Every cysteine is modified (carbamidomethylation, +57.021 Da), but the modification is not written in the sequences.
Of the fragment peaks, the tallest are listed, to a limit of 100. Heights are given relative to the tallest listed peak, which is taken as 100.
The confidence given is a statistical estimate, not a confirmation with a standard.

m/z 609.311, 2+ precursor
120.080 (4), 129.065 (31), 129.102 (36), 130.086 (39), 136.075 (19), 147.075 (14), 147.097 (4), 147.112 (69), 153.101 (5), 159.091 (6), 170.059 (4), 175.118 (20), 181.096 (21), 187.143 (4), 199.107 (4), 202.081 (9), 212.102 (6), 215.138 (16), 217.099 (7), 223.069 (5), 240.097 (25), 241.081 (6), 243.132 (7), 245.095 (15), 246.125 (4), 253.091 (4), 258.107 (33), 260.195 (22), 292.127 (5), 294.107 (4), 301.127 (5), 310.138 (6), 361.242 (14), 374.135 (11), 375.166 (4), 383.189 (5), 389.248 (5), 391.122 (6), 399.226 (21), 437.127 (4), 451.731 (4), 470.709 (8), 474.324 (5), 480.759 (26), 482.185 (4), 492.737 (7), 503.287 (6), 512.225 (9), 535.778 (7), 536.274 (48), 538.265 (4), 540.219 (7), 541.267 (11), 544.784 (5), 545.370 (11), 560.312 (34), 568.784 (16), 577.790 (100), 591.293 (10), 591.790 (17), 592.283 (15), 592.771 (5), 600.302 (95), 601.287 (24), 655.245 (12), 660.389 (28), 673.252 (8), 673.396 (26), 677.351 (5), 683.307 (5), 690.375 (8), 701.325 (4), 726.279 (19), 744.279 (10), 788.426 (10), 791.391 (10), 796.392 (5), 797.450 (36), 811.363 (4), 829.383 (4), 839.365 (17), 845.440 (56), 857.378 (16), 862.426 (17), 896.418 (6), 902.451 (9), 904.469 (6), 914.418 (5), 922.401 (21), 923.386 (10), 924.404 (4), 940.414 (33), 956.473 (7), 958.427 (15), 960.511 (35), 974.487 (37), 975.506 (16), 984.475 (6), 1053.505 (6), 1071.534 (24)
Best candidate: EQYHDALTIK
ID confidence: 99%
PTMs: none
Elemental formula: C54H84N14O18
Share of listed intensity explained: 51%
Protein: Proteasome subunit alpha type-5 (pas-5, Q95008)
Position in protein: 182-191
Observed mass: 1216.607 Da
Order taken from the database: none
Marked peaks: 129.102 y1-H2O, 130.086 y1-NH3, 136.075 Y immonium, 147.112 y1, 187.143 int. LT-CO, 215.138 int. LT, 240.097 b2-H2O, 241.081 b2-NH3, 253.091 int. HD, 258.107 b2, 260.195 y2, 292.127 int. QY, 301.127 int. YH, 361.242 y3, 399.226 y7++, 470.709 b8-H2O++, 474.324 y4, 480.759 y8++, 535.778 y9-H2O++, 536.274 y9-NH3++, 540.219 b4-H2O, 544.784 y9++, 545.370 y5, 600.302 prec-H2O++, 655.245 b5-H2O, 660.389 y6, 673.252 b5, 726.279 b6-H2O, 744.279 b6, 797.450 y7, 829.383 a7, 839.365 b7-H2O, 857.378 b7, 940.414 b8-H2O, 958.427 b8, 960.511 y8, 1053.505 b9-H2O, 1071.534 y9-NH3

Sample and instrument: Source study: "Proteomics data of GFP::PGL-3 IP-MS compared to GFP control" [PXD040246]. Species: Caenorhabditis elegans. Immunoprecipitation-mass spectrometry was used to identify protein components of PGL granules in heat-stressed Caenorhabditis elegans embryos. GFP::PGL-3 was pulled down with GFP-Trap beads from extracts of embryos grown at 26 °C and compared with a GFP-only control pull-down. Conditions of this sample: material: embryos; treatment: heat stress (26 °C); extract: GFP-Trap immunoprecipitation. Proteolysis was carried out with trypsin. Instrument: Orbitrap Exploris 480 (fragmentation by HCD).